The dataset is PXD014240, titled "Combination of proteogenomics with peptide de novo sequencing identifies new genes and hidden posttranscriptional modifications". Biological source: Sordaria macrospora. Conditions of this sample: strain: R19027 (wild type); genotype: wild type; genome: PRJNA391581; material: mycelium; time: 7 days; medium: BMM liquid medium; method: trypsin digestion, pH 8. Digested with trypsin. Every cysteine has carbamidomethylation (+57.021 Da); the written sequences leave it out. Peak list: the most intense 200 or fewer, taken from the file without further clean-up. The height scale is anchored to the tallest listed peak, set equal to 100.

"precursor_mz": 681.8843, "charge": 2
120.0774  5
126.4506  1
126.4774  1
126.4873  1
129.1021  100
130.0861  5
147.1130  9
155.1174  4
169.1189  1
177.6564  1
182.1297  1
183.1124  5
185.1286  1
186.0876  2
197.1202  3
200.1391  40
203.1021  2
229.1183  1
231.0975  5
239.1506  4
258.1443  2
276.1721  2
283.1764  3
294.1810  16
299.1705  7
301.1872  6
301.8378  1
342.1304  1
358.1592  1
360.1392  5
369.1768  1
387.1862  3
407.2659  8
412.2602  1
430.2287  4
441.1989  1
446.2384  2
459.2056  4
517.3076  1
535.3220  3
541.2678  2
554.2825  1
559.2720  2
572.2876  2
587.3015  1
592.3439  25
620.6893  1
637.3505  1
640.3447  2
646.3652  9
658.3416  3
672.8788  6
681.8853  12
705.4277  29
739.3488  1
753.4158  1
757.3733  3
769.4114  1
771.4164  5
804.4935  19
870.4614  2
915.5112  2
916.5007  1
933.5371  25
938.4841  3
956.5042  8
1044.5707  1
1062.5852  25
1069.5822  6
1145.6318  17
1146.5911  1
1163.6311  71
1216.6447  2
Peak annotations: y1 = 147.1130 | y2 = 294.1810 | y3 = 407.2659 | y4 = 535.3220 | y5 = 592.3439 | y6 = 705.4277 | y7 = 804.4935 | y8 = 933.5371 | y9 = 1062.5852 | y10 = 1163.6311 | y11++ = 646.3652 | b2 = 200.1391 | b3 = 301.1872 | b4 = 430.2287 | b5 = 559.2720 | b6 = 658.3416 | b7 = 771.4164 | b9 = 956.5042 | b10 = 1069.5822 | b11 = 1216.6447 | y1-H2O = 129.1021 | y1-NH3 = 130.0861 | y2-H2O = 276.1721 | y8-NH3 = 916.5007 | y9-H2O = 1044.5707 | y10-H2O = 1145.6318 | y10-NH3 = 1146.5911 | b2-H2O = 182.1297 | b2-NH3 = 183.1124 | b3-H2O = 283.1764 | b5-H2O = 541.2678 | b7-H2O = 753.4158 | b9-H2O = 938.4841 | precursor-H2O++ = 672.8788 | precursor++ = 681.8853 | int GQ = 186.0876 | int TE-CO = 203.1021 | int EV = 229.1183 | int TE = 231.0975 | int LGQ = 299.1705 | int TEE-H2O = 342.1304 | int EEV = 358.1592 | int TEE = 360.1392 | int GQLF = 446.2384 | int TEEV = 459.2056
Candidate: AKTEEVLGQLFK
P(correct): 0.99
Elemental formula: C62H103N15O19
Explained intensity: 91%
Cleavages seen: 11 of 11
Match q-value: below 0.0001
Source protein: AB hydrolase-1 domain-containing protein (SMACR_00373, A0A8S8ZJ94)
Position in protein: 466-477
Protein's organism: Sordaria macrospora
Observed mass: 1361.754 Da